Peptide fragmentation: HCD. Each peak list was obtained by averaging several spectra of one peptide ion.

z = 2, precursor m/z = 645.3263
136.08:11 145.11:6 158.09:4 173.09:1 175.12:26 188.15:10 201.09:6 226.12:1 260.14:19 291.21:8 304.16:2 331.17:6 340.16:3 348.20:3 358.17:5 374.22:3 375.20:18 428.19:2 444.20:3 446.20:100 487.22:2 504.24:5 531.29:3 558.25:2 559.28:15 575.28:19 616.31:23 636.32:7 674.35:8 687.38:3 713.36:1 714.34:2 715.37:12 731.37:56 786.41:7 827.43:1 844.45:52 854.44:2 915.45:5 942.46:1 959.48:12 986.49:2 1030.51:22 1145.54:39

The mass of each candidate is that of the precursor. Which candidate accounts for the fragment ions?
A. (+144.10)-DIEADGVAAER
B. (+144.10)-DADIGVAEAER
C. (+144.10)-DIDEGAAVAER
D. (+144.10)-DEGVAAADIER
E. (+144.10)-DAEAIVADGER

(+144.10)-DADIGVAEAER, labeled B. Matching the b and y ions to the spectrum gives 7 for A, 19 for B, 7 for C, 9 for D and 7 for E.

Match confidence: 0.99
Fragment assignments: 145.11 tag ion | 158.09 y1-NH3 | 173.09 int(AE-CO) | 175.12 y1 | 201.09 int(AE) | 260.14 b1 | 304.16 y2 | 331.17 b2 | 358.17 y3-NH3 | 375.20 y3 | 428.19 b3-H2O | 446.20 b3 | 487.22 y4-NH3 | 504.24 y4 | 531.29 a4 | 558.25 y5-NH3 | 559.28 b4 | 575.28 y5 | 616.31 b5 | 636.32 precursor-H2O^2 | 674.35 y6 | 687.38 a6 | 713.36 y7-H2O | 714.34 y7-NH3 | 715.37 b6 | 731.37 y7 | 786.41 b7 | 827.43 y8-NH3 | 844.45 y8 | 915.45 b8 | 942.46 y9-NH3 | 959.48 y9 | 986.49 b9 | 1030.51 y10